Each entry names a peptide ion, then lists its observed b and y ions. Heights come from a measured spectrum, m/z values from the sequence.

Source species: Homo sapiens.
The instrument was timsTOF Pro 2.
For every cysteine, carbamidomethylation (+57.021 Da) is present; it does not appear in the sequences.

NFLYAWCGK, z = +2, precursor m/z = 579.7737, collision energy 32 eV
262.119 39 b2
364.165 59 y3
375.203 77 b3
550.244 61 y4
621.281 45 y5
784.345 100 y6
897.429 89 y7
955.413 37 b7
1044.497 40 y8

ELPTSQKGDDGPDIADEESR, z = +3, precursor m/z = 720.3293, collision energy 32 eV
243.134 74 b2
410.196 58 y7²⁺
516.236 51 y9²⁺
520.236 38 y4
635.263 13 y5
706.300 47 y6
752.332 49 y14²⁺
762.862 60 b15²⁺
816.361 45 y15²⁺
819.384 23 y7
859.877 32 y16²⁺
910.401 28 y17²⁺
934.411 29 y8
958.927 100 y18²⁺
1031.464 22 y9
1071.495 27 b10
1375.561 24 y13

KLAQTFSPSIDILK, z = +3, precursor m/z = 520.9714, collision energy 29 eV
441.282 100 b4
542.330 50 b5
688.424 33 y6
776.430 44 b7
785.477 24 y7
872.509 57 y8

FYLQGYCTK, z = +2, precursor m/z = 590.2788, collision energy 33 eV
311.139 50 b2
408.191 73 y3
571.254 26 y4
628.276 57 y5
756.334 85 y6
869.419 100 y7
1032.482 46 y8

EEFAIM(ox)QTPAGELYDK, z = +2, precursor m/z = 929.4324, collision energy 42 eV
259.092 78 b2
406.161 79 b3
425.203 62 y3
477.198 55 b4
538.287 100 y4
590.282 48 b5
724.351 50 y6
737.317 52 b6
865.376 65 b7
892.441 40 y8
966.424 40 b8
993.489 34 y9
1121.547 19 y10
1268.583 81 y11
1381.667 26 y12
1452.704 51 y13